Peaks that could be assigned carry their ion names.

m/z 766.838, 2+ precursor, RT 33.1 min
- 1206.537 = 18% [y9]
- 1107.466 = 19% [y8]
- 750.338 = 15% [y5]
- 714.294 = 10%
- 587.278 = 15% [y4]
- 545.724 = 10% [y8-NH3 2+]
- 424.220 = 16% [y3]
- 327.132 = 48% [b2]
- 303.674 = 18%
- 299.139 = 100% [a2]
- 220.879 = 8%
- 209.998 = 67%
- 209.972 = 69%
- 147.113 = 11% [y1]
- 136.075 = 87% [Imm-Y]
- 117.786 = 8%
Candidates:
1) YYVNDQYYNYK	very strong
Mods: none
Molecular formula: C73H93N15O22
Calculated mass: 1531.6620 Da
Observed mass: 1531.661 Da
Order not fixed by the main ion series: N4-Q6, N9-Y10

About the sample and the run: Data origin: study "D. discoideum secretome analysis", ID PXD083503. Sample organism: Dictyostelium discoideum. Sample details: material: culture supernatant (secretome); treatment: starvation; time: 6 h; medium: phosphate buffer-sorbitol with 100 µM CaCl2. Proteins were digested with trypsin. Measured on Q Exactive.